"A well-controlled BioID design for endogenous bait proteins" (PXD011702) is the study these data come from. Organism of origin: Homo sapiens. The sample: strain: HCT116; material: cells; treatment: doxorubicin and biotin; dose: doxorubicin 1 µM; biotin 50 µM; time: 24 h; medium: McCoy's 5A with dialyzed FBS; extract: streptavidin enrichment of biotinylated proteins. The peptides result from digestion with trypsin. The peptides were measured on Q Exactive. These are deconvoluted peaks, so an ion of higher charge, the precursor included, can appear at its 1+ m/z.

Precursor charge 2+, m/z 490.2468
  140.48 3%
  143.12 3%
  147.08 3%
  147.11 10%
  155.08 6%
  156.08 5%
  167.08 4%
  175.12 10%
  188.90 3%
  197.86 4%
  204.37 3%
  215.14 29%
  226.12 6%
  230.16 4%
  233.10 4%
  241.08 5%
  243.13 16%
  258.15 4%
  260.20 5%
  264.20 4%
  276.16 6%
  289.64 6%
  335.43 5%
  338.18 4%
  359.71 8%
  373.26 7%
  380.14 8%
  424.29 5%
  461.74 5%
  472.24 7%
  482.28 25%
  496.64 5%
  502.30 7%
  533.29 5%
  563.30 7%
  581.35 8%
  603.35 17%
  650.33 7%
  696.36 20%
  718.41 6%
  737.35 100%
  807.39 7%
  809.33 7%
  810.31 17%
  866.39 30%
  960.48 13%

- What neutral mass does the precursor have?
  Evaluating 2 × (m/z − 1.00728) gives 978.479 Da.

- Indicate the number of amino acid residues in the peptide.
  Its length is 8 residues.

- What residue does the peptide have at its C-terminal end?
  R = arginine.

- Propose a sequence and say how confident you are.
  #1 IESSPQYR (high, 99%)

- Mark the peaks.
  y1 = 175.12; y2 = 338.18; y4 = 563.30; y5 = 650.33; y6 = 737.35; y7 = 866.39; b2 = 243.13; a2 = 215.14; PQ internal = 226.12

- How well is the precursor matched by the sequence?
  Error +2.0 ppm vs. calculated m/z 490.2458.